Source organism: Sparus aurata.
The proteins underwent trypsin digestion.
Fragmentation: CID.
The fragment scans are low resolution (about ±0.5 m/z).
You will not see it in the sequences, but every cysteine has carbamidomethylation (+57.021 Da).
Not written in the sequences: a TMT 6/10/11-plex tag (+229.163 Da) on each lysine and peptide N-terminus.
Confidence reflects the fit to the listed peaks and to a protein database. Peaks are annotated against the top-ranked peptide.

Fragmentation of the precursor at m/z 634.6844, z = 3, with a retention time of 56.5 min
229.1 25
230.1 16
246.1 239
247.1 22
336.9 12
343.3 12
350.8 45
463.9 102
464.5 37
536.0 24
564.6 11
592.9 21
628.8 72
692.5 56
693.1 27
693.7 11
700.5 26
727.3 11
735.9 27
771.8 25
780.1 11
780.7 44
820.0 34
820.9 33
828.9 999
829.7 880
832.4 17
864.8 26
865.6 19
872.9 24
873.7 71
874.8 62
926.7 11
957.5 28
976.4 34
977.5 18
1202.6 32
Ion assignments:
ion	m/z
y(2)-17	229.1
y(2)	246.1
b(4)(2+)	463.9
b(6)(2+)	536.0
b(10)(2+)	692.5
b(2)	700.5
b(11)(2+)	735.9
b(13)-18(2+)	820.0
b(13)(2+)	828.9
y(9)	832.4
b(14)(2+)	864.8
b(4)	926.7
y(11)	976.4
y(11) isotope	977.5
y(13)	1202.6
Potential peptides:
- LKPEGSGGAQSADAR	confident, 99%
PTMs: only the fixed ones | Elemental formula: C74[13C]8H138N22[15N]2O27 | Error: -3.1 ppm | Share of listed intensity explained: 53% | Cleavages seen: 7 of 14 | Protein's organism: Sparus aurata | Measured neutral mass: 1901.031 Da